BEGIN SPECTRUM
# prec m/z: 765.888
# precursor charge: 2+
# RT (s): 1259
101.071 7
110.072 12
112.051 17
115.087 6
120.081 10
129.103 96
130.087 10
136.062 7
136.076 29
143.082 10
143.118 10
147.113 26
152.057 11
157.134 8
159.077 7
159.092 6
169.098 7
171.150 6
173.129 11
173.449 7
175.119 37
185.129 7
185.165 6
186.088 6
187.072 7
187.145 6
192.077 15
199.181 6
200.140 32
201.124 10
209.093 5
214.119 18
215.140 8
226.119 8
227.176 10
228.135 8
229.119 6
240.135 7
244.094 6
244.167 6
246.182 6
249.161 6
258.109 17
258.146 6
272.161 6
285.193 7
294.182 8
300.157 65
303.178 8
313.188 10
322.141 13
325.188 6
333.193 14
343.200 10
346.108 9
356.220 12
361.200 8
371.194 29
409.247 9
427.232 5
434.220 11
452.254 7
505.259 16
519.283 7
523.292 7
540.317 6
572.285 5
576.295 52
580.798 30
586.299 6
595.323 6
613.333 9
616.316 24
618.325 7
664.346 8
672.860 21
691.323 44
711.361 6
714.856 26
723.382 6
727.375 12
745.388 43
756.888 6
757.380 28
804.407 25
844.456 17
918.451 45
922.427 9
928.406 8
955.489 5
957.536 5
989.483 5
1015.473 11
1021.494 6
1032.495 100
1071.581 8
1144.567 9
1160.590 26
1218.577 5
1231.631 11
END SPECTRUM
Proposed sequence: ADLAKNNIDAAMQR
Estimated probability: 99%
Competing matches: nothing close
Formula: C62H107N21O22S; Calculated mass: 1529.7620 Da; Bond coverage: 12 of 13; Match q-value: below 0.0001; Measured neutral mass: 1529.761 Da
Peak assignments: imm. Q 101.071; int AA-CO 115.087; int AA 143.082; int LA-CO 157.134; a2+ 159.077; y1+ 175.119; int LA 185.129; b2+ 187.072; int AK 200.140; int DL-CO 201.124; int NI 228.135; int DL 229.119; int DAA 258.109; a3+ 272.161; b3+ 300.157; y2+ 303.178; a4+ 343.200; b4+ 371.194; y3+ 434.220; y4+ 505.259; y10-NH3++ 572.285; y5+ 576.295; y10++ 580.798; b6-H2O+ 595.323; b6+ 613.333; y11++ 616.316; y12-NH3++ 664.346; y12++ 672.860; y6+ 691.323; b7+ 727.375; p-H2O++ 756.888; p-NH3++ 757.380; y7+ 804.407; y8+ 918.451; b9+ 955.489; y9-NH3+ 1015.473; y9+ 1032.495; y10+ 1160.590; y11+ 1231.631

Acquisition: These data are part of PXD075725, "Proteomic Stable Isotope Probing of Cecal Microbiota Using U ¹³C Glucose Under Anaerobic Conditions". Sample details: organism: mouse cecal microbiota; treatment: 100% U-13C glucose labelling; medium: deoxygenated M9 medium with 0.3 g/L sodium thioglycolate; setting: anaerobic incubation. For digestion, trypsin was used. How were the spectra acquired? On Orbitrap Fusion Lumos, using HCD.